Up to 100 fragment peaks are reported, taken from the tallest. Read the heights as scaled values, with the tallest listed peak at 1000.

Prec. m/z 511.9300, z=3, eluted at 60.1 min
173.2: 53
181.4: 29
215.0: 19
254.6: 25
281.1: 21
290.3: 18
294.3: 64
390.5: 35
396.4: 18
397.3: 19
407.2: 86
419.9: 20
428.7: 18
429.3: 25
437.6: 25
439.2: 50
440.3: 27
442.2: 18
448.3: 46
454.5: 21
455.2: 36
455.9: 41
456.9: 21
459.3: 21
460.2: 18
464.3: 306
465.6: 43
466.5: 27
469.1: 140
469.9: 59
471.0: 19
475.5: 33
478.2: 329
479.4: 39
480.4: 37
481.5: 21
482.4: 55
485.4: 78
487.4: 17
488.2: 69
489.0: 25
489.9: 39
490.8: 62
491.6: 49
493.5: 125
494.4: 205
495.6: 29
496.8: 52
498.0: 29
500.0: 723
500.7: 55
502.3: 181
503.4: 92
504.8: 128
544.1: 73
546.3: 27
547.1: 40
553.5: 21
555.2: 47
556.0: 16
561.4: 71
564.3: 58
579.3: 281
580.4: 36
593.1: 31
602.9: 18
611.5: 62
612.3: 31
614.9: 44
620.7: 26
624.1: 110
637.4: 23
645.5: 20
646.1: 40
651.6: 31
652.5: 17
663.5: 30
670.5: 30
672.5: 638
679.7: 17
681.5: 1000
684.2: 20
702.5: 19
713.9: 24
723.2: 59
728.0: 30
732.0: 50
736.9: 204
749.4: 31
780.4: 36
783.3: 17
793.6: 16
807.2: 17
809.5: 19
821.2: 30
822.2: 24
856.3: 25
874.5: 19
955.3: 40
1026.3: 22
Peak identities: y2 = 294.3, y3 = 407.2, y5 = 579.3, y9(2+) = 494.4, y11(2+) = 624.1, y12(2+) = 681.5, b5 = 547.1, b8 = 856.3, b9 = 955.3, b9(2+) = 478.2, b10 = 1026.3, y12-H2O(2+) = 672.5, b9-H2O(2+) = 469.1, b10-H2O(2+) = 504.8, y5 isotope = 580.4
Top candidate: ATDC[Carbamidomethyl]VGHDVATLLR[Label:13C(6)]
Reliability: confident, 99%
Close rivals: n/a
Chemical formula: C57[13C]6H106N20O22S | Matched intensity: 43% | Bond coverage: 8 of 13 | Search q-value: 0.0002 | Measured neutral mass: 1532.768 Da | Stretches of unproven order: A1-T2, C4-V5, G6-D8, L13-R14

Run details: The sample analysed here came from Mus musculus. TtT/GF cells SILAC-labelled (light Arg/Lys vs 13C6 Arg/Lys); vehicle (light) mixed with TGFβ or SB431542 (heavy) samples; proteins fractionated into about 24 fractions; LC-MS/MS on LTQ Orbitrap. Recorded for this sample: strain: TtT/GF; material: cultured cells; silac mix: vehicle (light) and TGFβ (heavy); fraction: fraction 8. Peptides were produced with trypsin as the protease. The mass spectrometer used for acquisition was LTQ Orbitrap. Fragments were measured at unit resolution, so match them within 0.5 m/z.